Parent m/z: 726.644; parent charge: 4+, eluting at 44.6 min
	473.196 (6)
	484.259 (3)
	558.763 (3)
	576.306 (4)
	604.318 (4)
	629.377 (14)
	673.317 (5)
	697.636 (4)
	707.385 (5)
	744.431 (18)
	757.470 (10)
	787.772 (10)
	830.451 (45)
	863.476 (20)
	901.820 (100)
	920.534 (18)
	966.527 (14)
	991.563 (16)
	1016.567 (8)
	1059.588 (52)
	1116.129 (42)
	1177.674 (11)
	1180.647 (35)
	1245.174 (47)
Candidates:
1. TVDVEELSVEERNLLSVAYKNVIGAR	strong
Intensity explained: 90% | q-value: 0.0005 | Organism: Arabidopsis thaliana | Order not fixed by the main ion series: T1-V2, S8-V9, E10-L15, S16-V17, N21-R26
What each peak is: y6 = 629.377; b6 = 673.317; y20+++ = 744.431; y7 = 757.470; y22+++ = 830.451; y23+++ = 863.476; y24+++ = 901.820; y8 = 920.534; y17++ = 966.527; y9 = 991.563; y19++ = 1059.588; y20++ = 1116.129; y11 = 1177.674; y21++ = 1180.647; y22++ = 1245.174

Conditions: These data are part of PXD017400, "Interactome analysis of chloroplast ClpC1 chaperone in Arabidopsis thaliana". The sample analysed here came from Arabidopsis thaliana. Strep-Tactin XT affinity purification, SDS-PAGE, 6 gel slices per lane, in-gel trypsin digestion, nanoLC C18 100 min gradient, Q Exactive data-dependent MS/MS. Conditions of this sample: material: rosette leaf, StrepTactin affinity eluate. Protein cleavage by trypsin. The instrument used was Q Exactive.